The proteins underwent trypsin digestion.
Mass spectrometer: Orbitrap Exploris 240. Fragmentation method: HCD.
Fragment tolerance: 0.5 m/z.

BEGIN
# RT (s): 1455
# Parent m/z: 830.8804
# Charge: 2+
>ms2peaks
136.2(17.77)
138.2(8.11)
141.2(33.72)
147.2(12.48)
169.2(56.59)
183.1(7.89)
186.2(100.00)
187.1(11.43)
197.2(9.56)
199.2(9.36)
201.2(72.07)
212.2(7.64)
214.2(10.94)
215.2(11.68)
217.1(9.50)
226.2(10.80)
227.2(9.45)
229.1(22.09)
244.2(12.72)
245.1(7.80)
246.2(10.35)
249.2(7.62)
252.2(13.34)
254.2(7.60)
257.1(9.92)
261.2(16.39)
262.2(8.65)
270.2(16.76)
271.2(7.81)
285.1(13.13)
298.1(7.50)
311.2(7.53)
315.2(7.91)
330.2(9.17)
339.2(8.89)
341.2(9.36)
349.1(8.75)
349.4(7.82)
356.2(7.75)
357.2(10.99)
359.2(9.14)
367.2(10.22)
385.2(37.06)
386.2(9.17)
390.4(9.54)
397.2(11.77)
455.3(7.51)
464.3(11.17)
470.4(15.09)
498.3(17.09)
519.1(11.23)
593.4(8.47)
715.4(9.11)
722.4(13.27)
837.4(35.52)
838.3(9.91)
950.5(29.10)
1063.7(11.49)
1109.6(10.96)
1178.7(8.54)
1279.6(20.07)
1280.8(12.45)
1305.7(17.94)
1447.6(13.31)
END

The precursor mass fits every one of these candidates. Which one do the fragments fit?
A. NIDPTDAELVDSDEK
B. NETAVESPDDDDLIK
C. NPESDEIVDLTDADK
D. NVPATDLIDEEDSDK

Pick D, NVPATDLIDEEDSDK. Ion matches (b and y): 2 for A, 2 for B, 4 for C and 14 for D.

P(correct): 99%
Peak annotations: 147.2 [y1] | 186.2 [a2] | 197.2 [b2-NH3] | 214.2 [b2] | 244.2 [y2-H2O] | 262.2 [y2] | 311.2 [b3] | 349.4 [y3] | 455.3 [a5] | 464.3 [y4] | 593.4 [y5] | 722.4 [y6] | 837.4 [y7] | 838.3 [y7 isotope] | 950.5 [y8] | 1063.7 [y9] | 1178.7 [y10] | 1279.6 [y11] | 1280.8 [y11 isotope] | 1447.6 [y13]